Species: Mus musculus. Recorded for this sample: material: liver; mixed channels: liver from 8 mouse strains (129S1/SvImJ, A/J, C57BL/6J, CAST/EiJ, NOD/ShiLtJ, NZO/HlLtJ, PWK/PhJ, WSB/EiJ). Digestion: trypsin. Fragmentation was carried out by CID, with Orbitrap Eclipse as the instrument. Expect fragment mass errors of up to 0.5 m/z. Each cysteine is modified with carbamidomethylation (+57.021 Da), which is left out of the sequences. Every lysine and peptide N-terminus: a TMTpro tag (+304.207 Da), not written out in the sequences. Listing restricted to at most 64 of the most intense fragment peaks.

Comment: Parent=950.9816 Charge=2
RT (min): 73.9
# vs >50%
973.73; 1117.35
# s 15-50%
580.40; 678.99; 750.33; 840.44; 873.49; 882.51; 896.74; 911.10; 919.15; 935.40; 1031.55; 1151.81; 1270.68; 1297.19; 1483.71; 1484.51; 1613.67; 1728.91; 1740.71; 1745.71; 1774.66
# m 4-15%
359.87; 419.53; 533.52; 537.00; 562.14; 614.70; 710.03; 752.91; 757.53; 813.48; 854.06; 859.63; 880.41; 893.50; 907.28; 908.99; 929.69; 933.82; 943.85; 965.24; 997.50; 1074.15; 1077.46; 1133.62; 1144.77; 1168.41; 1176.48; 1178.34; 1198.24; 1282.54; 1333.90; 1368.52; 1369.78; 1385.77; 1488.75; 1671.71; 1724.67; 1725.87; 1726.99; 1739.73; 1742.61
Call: LNSGGSSEDSFVEIR, almost certain
Molecular formula: C74[13C]7H130N20[15N]2O30; Calculated mass: 1899.9499 Da; Cleavages seen: 8 of 14; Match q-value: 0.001; Source protein: Optineurin (Optn, Q8K3K8); Neutral mass: 1899.949 Da; Stretches of unproven order: E8-D9, S10-F11, V12-E13, I14-R15
Peak annotations: 750.33 -> y6; 1168.41 -> y10; 1282.54 -> y12; 1369.78 -> y13; 1483.71 -> y14; 907.28 -> b7; 1151.81 -> b9; 1385.77 -> b11; 1613.67 -> b13; 1368.52 -> b11-NH3